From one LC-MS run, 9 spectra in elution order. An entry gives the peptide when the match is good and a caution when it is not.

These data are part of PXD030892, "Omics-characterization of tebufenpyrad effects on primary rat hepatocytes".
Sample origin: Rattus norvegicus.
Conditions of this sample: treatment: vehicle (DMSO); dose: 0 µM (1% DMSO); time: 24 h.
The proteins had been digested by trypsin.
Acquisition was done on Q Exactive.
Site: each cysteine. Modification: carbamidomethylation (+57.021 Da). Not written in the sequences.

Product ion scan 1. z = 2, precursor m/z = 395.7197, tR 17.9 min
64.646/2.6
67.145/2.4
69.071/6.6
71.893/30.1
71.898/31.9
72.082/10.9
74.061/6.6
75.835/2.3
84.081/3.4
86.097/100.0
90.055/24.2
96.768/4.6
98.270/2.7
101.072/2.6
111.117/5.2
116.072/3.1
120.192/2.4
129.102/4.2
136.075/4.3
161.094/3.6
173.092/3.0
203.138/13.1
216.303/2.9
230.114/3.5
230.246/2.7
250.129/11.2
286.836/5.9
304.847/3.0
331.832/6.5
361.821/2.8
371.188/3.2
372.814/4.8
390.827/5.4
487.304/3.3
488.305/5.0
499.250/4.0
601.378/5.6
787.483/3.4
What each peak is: 173.092 [b2], 371.188 [b4], 129.102 [y1-H2O], 74.061 [imm T], 84.081 [imm K-NH3]
Interpretation: ATPTTTAK
Conf.: probable
Chemical formula: C33H59N9O13; Calculated monoisotopic mass: 789.4232 Da; Precursor error: +2.0 ppm; Matched intensity: 6%; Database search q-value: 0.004; Measured neutral mass: 789.425 Da

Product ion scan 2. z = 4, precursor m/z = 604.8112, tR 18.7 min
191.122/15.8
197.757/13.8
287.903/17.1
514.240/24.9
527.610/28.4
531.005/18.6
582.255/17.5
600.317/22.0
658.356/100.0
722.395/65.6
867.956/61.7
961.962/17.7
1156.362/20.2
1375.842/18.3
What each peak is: 658.356 [y12++], 722.395 [y13++], 527.610 [y14+++], 867.956 [y16++], 514.240 [b4], 600.317 [precursor-H2O++++]
Interpretation: DNRQPAPGHQTTLRIEGNQGAR
Conf.: uncertain
Measured neutral mass: 2415.216 Da

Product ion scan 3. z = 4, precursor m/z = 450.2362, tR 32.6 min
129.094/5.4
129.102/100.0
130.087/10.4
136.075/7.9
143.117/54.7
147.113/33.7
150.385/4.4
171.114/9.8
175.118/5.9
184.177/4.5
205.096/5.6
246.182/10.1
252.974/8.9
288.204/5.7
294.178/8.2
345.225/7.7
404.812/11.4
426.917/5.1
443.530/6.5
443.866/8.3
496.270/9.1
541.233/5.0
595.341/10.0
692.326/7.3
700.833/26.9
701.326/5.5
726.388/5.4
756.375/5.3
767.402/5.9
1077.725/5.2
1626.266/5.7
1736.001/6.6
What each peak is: 147.113 [y1], 294.178 [y2], 496.270 [y4], 595.341 [y5], 726.388 [y6], 700.833 [y12++], 171.114 [b2], 129.102 [y1-H2O], 130.087 [y1-NH3], 692.326 [y12-NH3++], 756.375 [y13-NH3++], 143.117 [a2]
Interpretation: AVVKMEGDNKMVTTFK
Conf.: probable
Chemical formula: C78H132N20O24S2; Calculated monoisotopic mass: 1796.9165 Da; Precursor error: -0.4 ppm; Matched intensity: 68%; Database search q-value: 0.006; Measured neutral mass: 1796.916 Da

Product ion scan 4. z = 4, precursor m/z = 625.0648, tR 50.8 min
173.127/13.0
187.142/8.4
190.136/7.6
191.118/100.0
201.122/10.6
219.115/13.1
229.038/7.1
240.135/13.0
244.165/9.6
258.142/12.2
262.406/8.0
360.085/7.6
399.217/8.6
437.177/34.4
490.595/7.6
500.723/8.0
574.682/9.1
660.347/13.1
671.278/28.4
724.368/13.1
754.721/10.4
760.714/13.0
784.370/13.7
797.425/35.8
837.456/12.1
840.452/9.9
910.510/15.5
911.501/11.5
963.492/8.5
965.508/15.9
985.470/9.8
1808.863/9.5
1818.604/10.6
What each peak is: 660.347 [y6], 797.425 [y7], 399.217 [y7++], 910.510 [y8], 840.452 [y15++], 219.115 [b2], 784.370 [b21+++], 258.142 [y2-H2O], 191.118 [a2]
Interpretation: AFPSDHYAIESQIQLHGLDVEK
Conf.: probable
Chemical formula: C112H169N29O36; Calculated monoisotopic mass: 2496.2285 Da; Precursor error: +0.6 ppm; Matched intensity: 44%; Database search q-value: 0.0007; Measured neutral mass: 2496.230 Da

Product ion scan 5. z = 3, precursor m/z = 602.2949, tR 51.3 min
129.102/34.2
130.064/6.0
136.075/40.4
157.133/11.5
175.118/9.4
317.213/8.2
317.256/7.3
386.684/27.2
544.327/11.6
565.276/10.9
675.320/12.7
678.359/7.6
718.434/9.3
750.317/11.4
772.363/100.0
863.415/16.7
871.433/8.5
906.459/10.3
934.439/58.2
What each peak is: 175.118 [y1], 675.320 [y5], 772.363 [y6], 386.684 [y6++], 871.433 [y7], 750.317 [b6], 863.415 [b7], 934.439 [b8], 136.075 [imm Y]
Interpretation: ERGMEFLAVPSSYYR
Conf.: probable
Chemical formula: C81H121N21O24S; Calculated monoisotopic mass: 1803.8614 Da; Precursor error: +0.8 ppm; Matched intensity: 71%; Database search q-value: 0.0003; Measured neutral mass: 1803.863 Da

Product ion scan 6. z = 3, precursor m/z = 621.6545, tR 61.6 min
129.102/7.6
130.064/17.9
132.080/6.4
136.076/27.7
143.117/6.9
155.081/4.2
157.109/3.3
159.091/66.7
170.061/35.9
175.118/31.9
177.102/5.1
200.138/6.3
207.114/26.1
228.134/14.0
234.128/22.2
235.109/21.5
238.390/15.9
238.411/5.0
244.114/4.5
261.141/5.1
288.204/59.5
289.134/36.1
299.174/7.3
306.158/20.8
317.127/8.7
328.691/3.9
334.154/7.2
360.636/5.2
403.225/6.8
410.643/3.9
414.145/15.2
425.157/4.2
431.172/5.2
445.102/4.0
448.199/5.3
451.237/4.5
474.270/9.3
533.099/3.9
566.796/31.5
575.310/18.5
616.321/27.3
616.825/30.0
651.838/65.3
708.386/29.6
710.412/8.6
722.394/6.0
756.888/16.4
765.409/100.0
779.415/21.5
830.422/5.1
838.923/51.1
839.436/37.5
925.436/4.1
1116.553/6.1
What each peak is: 175.118 [y1], 566.796 [y9++], 616.321 [y10++], 651.838 [y11++], 708.386 [y12++], 765.409 [y13++], 838.923 [y14++], 334.154 [b2], 448.199 [b3], 157.109 [y1-H2O], 710.412 [y5-NH3], 756.888 [y13-NH3++], 830.422 [y14-NH3++], 431.172 [b3-NH3], 306.158 [a2], 200.138 [int NL-CO], 228.134 [int NL], 159.091 [imm W], 616.825 [y10++ 13C]
Interpretation: WFNLAVGSTCPWLRR
Conf.: secure
Chemical formula: C86H127N25O20S; Calculated monoisotopic mass: 1861.9410 Da; Precursor error: +0.4 ppm; Matched intensity: 52%; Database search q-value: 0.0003; Measured neutral mass: 1861.942 Da

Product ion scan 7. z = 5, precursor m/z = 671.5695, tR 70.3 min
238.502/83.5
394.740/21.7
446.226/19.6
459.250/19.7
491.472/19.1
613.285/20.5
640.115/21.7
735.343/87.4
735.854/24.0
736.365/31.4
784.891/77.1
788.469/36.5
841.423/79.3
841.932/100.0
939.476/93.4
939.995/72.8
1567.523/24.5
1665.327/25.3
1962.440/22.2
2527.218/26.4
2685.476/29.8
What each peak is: 459.250 [y3], 735.343 [y12++], 784.891 [y13++], 841.423 [y14++], 939.476 [y16++], 841.932 [y14++ 13C]
Interpretation: LLEVAPARPVVPAYPVLVFVAQHDSPEFHR
Conf.: uncertain
Measured neutral mass: 3352.811 Da

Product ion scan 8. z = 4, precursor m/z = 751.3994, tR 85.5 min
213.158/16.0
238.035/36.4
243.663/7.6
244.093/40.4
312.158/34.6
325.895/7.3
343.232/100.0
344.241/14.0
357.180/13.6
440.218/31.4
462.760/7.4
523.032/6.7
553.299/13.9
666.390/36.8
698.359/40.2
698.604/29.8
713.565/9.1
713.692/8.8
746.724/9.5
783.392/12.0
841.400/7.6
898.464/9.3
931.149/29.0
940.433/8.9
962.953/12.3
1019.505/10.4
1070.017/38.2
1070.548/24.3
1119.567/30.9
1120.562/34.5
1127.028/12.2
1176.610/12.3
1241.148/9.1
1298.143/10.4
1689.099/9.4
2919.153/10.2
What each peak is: 343.232 [y3], 666.390 [y6], 783.392 [y14++], 962.953 [y17++], 1019.505 [y18++], 1070.017 [y19++], 713.692 [y19+++], 1119.567 [y20++], 746.724 [y20+++], 898.464 [y24+++], 698.359 [y25++++], 213.158 [b2], 553.299 [int PVDQI], 698.604 [y25++++ 13C]
Interpretation: LVPVDQIVTLMLDHMTDTSNISHVPVK
Conf.: probable
Chemical formula: C132H220N34O41S2; Calculated monoisotopic mass: 3001.5617 Da; Precursor error: +2.3 ppm; Matched intensity: 49%; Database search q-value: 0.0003; Measured neutral mass: 3001.568 Da

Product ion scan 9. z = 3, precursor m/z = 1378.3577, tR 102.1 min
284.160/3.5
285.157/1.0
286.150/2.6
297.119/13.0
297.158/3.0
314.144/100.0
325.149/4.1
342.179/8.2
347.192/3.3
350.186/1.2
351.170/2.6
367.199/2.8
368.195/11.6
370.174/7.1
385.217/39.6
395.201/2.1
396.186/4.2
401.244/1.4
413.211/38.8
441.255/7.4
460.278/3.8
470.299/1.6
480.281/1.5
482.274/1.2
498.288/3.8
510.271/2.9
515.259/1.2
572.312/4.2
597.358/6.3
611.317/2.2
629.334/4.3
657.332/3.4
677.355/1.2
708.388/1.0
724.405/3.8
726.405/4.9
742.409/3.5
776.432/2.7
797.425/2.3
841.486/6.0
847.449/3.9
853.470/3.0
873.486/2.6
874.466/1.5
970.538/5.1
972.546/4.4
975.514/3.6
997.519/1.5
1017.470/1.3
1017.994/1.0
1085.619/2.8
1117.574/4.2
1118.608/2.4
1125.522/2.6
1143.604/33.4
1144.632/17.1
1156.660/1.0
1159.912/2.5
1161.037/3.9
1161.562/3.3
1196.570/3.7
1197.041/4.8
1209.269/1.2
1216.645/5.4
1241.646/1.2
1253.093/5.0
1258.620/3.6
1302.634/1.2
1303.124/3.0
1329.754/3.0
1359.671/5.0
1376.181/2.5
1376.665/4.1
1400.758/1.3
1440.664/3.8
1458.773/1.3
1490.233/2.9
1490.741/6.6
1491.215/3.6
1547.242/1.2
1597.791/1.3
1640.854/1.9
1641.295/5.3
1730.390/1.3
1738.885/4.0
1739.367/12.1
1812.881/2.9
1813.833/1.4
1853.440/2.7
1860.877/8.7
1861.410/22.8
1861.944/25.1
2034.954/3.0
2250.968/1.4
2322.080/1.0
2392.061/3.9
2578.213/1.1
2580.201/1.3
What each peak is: 347.192 [y3], 460.278 [y4], 847.449 [y7], 975.514 [y8], 1143.604 [y10], 572.312 [y10++], 1359.671 [y12], 1458.773 [y13], 1017.470 [y18++], 1125.522 [y20++], 1161.037 [y21++], 1196.570 [y22++], 1253.093 [y23++], 1302.634 [y24++], 1376.181 [y25++], 1440.664 [y26++], 1490.233 [y27++], 1738.885 [y32++], 314.144 [b3], 413.211 [b4], 510.271 [b5], 657.332 [b6], 853.470 [b8], 297.119 [b3-NH3], 395.201 [b4-H2O], 396.186 [b4-NH3], 286.150 [a3], 385.217 [a4], 482.274 [a5], 284.160 [int PVS], 342.179 [int QNV], 498.288 [int PVSTL], 597.358 [int PVSTLV], 1303.124 [y24++ 13C], 1490.741 [y27++ 13C]
Interpretation: AQNVPFPVSTLVEFVIAATDCTGQEVTDPAKCNLLAEK
Conf.: secure
Chemical formula: C181H290N46O60S2; Calculated monoisotopic mass: 4132.0497 Da; Precursor error: +0.4 ppm; Matched intensity: 57%; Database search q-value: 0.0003; Measured neutral mass: 4132.051 Da